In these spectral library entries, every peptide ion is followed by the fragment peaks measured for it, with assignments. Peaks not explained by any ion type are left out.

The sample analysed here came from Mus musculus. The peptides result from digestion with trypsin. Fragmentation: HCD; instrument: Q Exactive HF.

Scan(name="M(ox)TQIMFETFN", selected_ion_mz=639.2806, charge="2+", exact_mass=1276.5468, ions={
    120.08: (100, "imm. F"),
    133.06: (40, "y1+"),
    221.13: (22, "internal TF-CO"),
    280.13: (17, "y2+"),
    377.15: (17, "b3+"),
    490.23: (13, "b4+"),
    249.12: (12, "internal TF"),
    249.09: (9, "b2+"),
    263.10: (9, "y2-NH3+"),
    277.12: (7, "internal FE"),
    462.24: (6, "a4+"),
    621.27: (5, "b5+"),
    185.09: (4, "b2-CH4SO+"),
    242.15: (3, "internal QI"),
    279.12: (3, "internal MF"),
    343.20: (3, "internal TQI"),
    359.14: (3, "b3-H2O+"),
    230.11: (3, "internal TQ"),
    472.23: (2, "b4-H2O+"),
    251.12: (2, "internal MF-CO"),
    313.15: (2, "b3-CH4SO+"),
    212.10: (2, "internal TQ-H2O"),
    245.13: (2, "internal IM"),
    217.14: (2, "internal IM-CO"),
    426.24: (2, "b4-CH4SO+"),
    231.11: (2, "internal TF-H2O"),
    214.16: (2, "internal QI-CO")
})
Estimated confidence: 0.99